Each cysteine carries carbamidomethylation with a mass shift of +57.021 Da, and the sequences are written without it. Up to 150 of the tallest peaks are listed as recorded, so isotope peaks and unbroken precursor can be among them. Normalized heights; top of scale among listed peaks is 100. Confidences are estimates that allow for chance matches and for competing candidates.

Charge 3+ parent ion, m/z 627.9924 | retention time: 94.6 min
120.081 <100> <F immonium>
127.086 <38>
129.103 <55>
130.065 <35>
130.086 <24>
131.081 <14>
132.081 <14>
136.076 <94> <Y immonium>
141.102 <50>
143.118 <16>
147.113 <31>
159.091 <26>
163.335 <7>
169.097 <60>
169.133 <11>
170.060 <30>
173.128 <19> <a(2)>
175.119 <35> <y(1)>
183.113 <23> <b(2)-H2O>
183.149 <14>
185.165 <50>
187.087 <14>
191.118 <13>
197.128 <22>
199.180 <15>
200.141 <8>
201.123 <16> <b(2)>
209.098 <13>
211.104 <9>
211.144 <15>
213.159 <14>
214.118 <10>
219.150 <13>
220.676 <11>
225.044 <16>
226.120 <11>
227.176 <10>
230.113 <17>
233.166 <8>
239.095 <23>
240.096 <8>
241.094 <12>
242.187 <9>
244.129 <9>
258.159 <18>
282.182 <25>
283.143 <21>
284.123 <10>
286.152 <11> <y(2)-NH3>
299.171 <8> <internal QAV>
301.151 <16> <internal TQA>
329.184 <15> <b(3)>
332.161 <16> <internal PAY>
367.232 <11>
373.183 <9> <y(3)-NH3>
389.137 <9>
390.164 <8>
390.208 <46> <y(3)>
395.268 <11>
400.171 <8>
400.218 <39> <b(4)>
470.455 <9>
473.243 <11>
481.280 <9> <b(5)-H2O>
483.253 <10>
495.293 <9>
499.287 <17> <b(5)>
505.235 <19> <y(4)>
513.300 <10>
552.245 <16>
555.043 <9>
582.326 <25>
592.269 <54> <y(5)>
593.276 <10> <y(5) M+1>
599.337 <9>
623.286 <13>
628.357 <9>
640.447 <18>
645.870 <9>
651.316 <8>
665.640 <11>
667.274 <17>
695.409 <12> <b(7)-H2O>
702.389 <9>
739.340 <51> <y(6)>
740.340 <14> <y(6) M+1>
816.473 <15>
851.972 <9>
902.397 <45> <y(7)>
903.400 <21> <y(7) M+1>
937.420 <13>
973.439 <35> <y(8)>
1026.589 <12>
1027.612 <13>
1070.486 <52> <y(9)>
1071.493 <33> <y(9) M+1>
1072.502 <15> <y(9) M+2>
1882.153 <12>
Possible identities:
- VTQAVITVPAYFSDSQR, confident, 99%
Elemental formula: C84H132N22O27; Precursor error: -4.2 ppm; Matched intensity: 42%; Cleavages seen: 12 of 16; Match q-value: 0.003; Precursor neutral mass: 1880.955 Da; Specificity: one end was not made by the enzyme; Order taken from the database: V1-T2, I6-V8, S15-Q16

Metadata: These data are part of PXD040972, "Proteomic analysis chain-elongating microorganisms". The sample: organism: Clostridium kluyveri-dominated enrichment culture; material: cell pellet; medium: mineral medium. Cleavage enzyme: trypsin. Run on Q Exactive, fragmented with HCD.